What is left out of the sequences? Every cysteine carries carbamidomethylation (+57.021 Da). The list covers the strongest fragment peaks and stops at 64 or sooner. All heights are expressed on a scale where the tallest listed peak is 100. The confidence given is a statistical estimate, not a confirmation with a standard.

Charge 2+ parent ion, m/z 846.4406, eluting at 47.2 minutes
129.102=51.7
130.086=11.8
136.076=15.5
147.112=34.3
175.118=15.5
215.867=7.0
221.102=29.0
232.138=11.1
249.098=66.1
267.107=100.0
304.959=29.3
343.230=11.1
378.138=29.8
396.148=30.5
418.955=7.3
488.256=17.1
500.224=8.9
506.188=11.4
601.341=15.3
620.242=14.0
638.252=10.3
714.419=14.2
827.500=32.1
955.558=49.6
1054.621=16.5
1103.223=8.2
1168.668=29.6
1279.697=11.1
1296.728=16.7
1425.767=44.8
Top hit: EHEQNVQLLLQQGR [very strong, 99%]
Elemental formula: C71H118N24O24 | Theoretical neutral mass: 1690.8751 Da | Mass error: -5.0 ppm | Matched intensity: 71% | Cleavages seen: 11 of 13 | Taxon: Mus musculus | Measured neutral mass: 1690.867 Da
Peak annotations:
175.118  y1
232.138  y2
249.098  b2-H2O
267.107  b2
378.138  b3-H2O
396.148  b3
488.256  y4
506.188  b4-H2O
601.341  y5
620.242  b5-H2O
638.252  b5
714.419  y6
827.500  y7
955.558  y8
1054.621  y9
1168.668  y10
1279.697  y11-NH3
1296.728  y11
1425.767  y12

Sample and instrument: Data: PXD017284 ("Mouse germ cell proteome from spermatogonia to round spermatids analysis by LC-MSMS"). Sample species: Mus musculus. Experimental condition: material: male germ cells; fraction: fraction 2. The sample was digested using trypsin. Measured on Q Exactive HF (HCD).